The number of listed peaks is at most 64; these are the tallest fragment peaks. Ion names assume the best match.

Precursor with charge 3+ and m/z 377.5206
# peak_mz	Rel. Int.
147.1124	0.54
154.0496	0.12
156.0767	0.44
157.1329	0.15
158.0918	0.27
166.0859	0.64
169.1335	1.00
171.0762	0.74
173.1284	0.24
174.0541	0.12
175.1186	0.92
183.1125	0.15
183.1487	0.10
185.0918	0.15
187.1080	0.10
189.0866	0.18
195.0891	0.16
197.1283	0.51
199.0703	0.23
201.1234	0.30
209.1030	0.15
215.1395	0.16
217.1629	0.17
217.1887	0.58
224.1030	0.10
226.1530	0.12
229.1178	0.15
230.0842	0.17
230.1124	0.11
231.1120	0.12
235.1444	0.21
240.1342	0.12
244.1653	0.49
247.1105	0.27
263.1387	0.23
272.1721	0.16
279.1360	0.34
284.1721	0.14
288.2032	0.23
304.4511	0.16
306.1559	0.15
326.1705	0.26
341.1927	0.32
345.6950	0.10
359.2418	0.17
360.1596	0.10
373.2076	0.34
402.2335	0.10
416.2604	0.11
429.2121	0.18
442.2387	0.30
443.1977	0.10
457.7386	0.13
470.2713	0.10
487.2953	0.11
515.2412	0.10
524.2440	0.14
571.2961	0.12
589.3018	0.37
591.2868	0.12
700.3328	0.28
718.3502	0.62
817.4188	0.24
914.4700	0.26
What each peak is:
y1+ 147.1124
y2+ 284.1721
y3+ 341.1927
y4+ 442.2387
y5+ 589.3018
y6+ 718.3502
y7+ 817.4188
y8+ 914.4700
y8++ 457.7386
y5-H2O+ 571.2961
y6-H2O+ 700.3328
b2-H2O+ 199.0703
a2+ 189.0866
int PVE 326.1705
Peptide candidates:
1. ESPVEFTGHK (very high, 99%)
Theoretical neutral mass: 1129.5404 Da; Mass error: -0.4 ppm; Intensity explained: 25%; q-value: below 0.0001; Residues whose order the peaks leave open: E1-S2

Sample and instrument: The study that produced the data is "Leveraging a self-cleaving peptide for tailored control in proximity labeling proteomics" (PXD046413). The sample was obtained from Homo sapiens. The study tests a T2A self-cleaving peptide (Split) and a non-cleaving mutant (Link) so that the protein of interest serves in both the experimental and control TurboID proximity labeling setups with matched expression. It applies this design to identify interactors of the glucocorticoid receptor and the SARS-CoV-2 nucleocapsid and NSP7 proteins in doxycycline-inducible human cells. Conditions of this sample: material: cells; extract: streptavidin pull-down of biotinylated proteins. The proteins had been digested by trypsin. The instrument in this experiment was Q Exactive HF. The peak lists were processed by MaxQuant, which moves fragments of known charge to their 1+ m/z.